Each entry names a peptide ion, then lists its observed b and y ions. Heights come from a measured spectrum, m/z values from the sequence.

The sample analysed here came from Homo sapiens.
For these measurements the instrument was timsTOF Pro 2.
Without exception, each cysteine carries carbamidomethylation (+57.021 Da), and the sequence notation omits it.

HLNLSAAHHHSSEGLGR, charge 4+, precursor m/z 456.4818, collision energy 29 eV
251.150	346	b2
365.193	286	b3
402.246	448	y4
421.709	718	y8(2+)
478.277	421	b4
490.239	540	y9(2+)
491.254	470	b9(2+)
531.289	389	y5
558.768	637	y10(2+)
559.784	421	b10(2+)
565.309	535	b5
618.321	292	y6
629.805	578	y12(2+)
636.346	427	b6
673.321	400	y13(2+)
705.353	999	y7
707.383	621	b7
729.863	799	y14(2+)
786.885	313	y15(2+)
842.411	400	y8
843.427	302	y16(2+)
844.442	232	b8
979.470	410	y9
981.501	151	b9

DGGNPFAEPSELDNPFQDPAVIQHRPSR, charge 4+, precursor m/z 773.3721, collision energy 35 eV
344.120	406	b4
359.204	189	y3
441.173	156	b5
447.257	217	y7(2+)
532.310	133	y9(2+)
580.836	999	y10(2+)
588.241	342	b6
638.349	309	y11(2+)
659.278	222	b7
702.379	588	y12(2+)
775.913	307	y13(2+)
788.321	314	b8
824.439	695	y14(2+)
881.461	222	y15(2+)
938.974	266	y16(2+)
972.406	164	b10
995.516	215	y17(2+)
1060.038	279	y18(2+)
1101.448	184	b11
1103.554	217	y19(2+)
1152.080	179	y20(2+)
1160.665	118	y10
1214.532	112	b12
1216.601	135	y21(2+)
1329.559	61	b13
1443.602	138	b14

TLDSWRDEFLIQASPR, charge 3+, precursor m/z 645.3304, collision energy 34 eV
215.139	52	b2
272.172	123	y2
330.166	46	b3
336.195	55	y6(2+)
359.204	39	y3
392.737	46	y7(2+)
417.198	21	b4
430.241	41	y4
502.228	38	b8(2+)
558.299	999	y5
575.762	41	b9(2+)
603.277	14	b5
632.304	77	b10(2+)
666.357	187	y11(2+)
671.383	30	y6
688.846	38	b11(2+)
752.875	51	b12(2+)
759.378	98	b6
759.397	43	y12(2+)
784.468	88	y7
788.394	39	b13(2+)
802.913	120	y13(2+)
860.426	208	y14(2+)
874.405	36	b7
916.968	103	y15(2+)
931.536	37	y8
1003.448	123	b8
1060.579	38	y9
1150.516	153	b9
1175.605	43	y10
1263.600	214	b10
1376.684	32	b11

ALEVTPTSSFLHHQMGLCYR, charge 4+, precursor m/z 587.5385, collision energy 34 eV
498.213	481	y3
514.287	500	b5
601.271	743	y9(2+)
611.297	337	y4
668.318	999	y5
731.348	531	y11(2+)
799.359	512	y6
799.420	400	b8
818.380	893	y13(2+)
868.903	393	y14(2+)
886.452	300	b9
917.430	406	y15(2+)
927.418	393	y7
1064.476	406	y8
1201.535	269	y9

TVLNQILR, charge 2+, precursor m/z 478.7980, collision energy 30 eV
201.123	170	b2
288.203	175	y2
314.207	166	b3
401.287	168	y3
428.250	239	b4
529.346	113	y4
556.309	113	b5
643.389	999	y5
756.473	953	y6
855.541	94	y7

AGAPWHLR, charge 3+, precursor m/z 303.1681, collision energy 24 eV
288.203	999	y2
354.701	384	y5(2+)
425.262	360	y3
611.341	518	y4
708.394	332	y5

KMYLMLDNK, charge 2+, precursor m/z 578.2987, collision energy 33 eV
376.183	954	y3
489.267	828	y4
620.307	999	y5
733.391	558	y6
896.455	639	y7
1027.495	657	y8